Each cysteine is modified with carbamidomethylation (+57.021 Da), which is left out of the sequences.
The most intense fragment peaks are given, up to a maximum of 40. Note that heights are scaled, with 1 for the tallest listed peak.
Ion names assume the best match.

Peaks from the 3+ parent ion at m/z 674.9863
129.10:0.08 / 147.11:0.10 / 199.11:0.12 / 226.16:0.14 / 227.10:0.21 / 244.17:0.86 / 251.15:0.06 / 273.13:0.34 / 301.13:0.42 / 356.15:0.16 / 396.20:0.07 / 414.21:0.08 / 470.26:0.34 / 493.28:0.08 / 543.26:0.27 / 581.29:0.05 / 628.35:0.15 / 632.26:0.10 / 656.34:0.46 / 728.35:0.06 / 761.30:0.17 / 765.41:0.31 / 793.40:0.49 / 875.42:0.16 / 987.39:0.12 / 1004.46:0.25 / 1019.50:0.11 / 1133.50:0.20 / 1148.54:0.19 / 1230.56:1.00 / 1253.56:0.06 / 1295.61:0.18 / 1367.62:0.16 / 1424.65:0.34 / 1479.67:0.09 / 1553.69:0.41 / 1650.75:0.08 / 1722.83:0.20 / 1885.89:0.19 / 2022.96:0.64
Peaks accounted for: 147.11 -> y1 +K, 244.17 -> y2 +P, 470.26 -> y4 +PE, 728.35 -> y6 +EE, 875.42 -> y7 +F, 1004.46 -> y8 +E, 1133.50 -> y9 +E, 1230.56 -> y10 +P, 1367.62 -> y11 +H, 1722.83 -> y14 +IEL, 1885.89 -> y15 +Y, 301.13 -> b2 +HY, 414.21 -> b3 +I, 543.26 -> b4 +E, 656.34 -> b5 +L, 793.40 -> b6 +H, 1019.50 -> b8 +PE, 1148.54 -> b9 +E, 1295.61 -> b10 +F, 1424.65 -> b11 +E, 1553.69 -> b12 +E, 1650.75 -> b13 +P, 129.10 -> y1-18, 226.16 -> y2-18, 581.29 -> y5-18, 396.20 -> b3-18, 273.13 -> a2, 628.35 -> a5, 765.41 -> a6, 2022.96 -> parent, 199.11 -> PE-28 internal, 227.10 -> PE internal, 251.15 -> LH internal, 356.15 -> PEE internal, 493.28 -> IELH internal, 632.26 -> PEEFE internal, 761.30 -> PEEFEE internal
Candidates:
#1 HYIELHPEEFEEPEPK: confident
Modified residues: none | Molecular formula: C93H131N21O30 | Intensity explained: 97% | Bond coverage: 15 of 15 | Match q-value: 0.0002 | Protein: NADH dehydrogenase [ubiquinone] 1 subunit C2 (LOC113497614, A0A7E5VXK5) | Species: Trichoplusia ni | Neutral mass: 2021.937 Da | Residues whose order the peaks leave open: none

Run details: The study covers Spodoptera frugiperda and Trichoplusia ni. The sample: strain: High Five; material: cells; extract: tryptic peptides, high pH reversed-phase prefractionated; method: MaxQuant Andromeda peak list, HCD FTMS. The enzyme used for digestion was trypsin. Where isotope peaks gave a fragment's charge, it was converted to its singly charged m/z.